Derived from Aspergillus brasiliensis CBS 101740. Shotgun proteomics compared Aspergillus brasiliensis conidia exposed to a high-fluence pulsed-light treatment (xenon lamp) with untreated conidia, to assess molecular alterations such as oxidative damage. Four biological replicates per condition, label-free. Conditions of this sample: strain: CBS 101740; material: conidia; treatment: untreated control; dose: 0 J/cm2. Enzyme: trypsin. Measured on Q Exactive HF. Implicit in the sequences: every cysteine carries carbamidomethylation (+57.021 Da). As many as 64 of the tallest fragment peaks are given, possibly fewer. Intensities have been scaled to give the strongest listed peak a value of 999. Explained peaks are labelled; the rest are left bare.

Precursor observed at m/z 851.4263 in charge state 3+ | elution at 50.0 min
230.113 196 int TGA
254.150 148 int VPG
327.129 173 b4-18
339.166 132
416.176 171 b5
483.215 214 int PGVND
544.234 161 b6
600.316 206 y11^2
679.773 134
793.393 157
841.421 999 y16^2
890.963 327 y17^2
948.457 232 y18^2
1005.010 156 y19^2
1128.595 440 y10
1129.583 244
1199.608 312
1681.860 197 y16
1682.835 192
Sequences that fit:
1. ADTGAQIDVPGVNDAPDESGRVQIK [fairly high, 90%]
Molecular formula: C106H174N32O41 | Bonds covered: 7 of 24 | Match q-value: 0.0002 | Observed mass: 2551.257 Da | Order taken from the database: A1-A5, P10-D14, P16-K25